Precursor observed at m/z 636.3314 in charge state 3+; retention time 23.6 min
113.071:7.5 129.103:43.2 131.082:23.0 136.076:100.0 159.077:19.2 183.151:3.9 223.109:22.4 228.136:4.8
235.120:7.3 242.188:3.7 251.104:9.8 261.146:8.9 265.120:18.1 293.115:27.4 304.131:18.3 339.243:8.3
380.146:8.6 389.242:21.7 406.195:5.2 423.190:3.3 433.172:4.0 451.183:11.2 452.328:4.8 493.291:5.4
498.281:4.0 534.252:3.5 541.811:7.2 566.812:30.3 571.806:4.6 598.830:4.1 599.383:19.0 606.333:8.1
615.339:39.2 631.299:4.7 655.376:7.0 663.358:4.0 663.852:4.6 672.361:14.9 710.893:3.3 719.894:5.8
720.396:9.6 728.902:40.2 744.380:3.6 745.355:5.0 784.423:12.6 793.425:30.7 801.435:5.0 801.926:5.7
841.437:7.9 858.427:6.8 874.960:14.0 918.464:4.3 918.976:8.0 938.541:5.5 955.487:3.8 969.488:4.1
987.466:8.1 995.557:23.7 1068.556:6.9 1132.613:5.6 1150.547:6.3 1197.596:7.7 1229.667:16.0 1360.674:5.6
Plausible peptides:
1. ASYEINPHGPNQPIKLE (high)
Formula: C85H131N23O27
Monoisotopic mass: 1905.9585 Da
Error: +7.3 ppm
Intensity explained: 78%
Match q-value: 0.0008
Neutral mass: 1905.972 Da
Termini: one end was not made by the enzyme
Explained peaks: a2 = 131.082, immonium Y = 136.076, b2 = 159.077, SY-CO internal = 223.109, IN internal = 228.136, PH internal = 235.120, IK internal = 242.188, SY internal = 251.104, y2 = 261.146, YE-CO internal = 265.120, YE internal = 293.115, b3-H2O = 304.131, PIK internal = 339.243, SYE internal = 380.146, y3 = 389.242, a4 = 423.190, b4-H2O = 433.172, b4 = 451.183, PIKL internal = 452.328, y9^2+ = 498.281, y10^2+ = 566.812, y5 = 599.383, y11-H2O^2+ = 606.333, y11^2+ = 615.339, PHGPNQ internal = 631.299, y12-H2O^2+ = 663.358, y12-NH3^2+ = 663.852, y12^2+ = 672.361, y13-H2O^2+ = 719.894, y13-NH3^2+ = 720.396, y13^2+ = 728.902, y14-H2O^2+ = 784.423, y14^2+ = 793.425, y15^2+ = 874.960, y16^2+ = 918.464, y8 = 938.541, y9 = 995.557, y10 = 1132.613, y11 = 1229.667

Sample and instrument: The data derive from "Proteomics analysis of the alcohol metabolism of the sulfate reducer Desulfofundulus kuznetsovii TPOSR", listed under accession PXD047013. Source species: Desulfofundulus sp. TPOSR. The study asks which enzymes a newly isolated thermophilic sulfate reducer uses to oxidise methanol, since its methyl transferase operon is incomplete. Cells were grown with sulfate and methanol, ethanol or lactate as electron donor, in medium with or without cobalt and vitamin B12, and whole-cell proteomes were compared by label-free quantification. Sample conditions: strain: TPOSR (DSM 110707); genome: GCF_011393055.1; material: cells; treatment: methanol (20 mM) as electron donor; time: mid-exponential phase. The digest was prepared with trypsin. Recorded with HCD fragmentation (instrument: Orbitrap Exploris 480).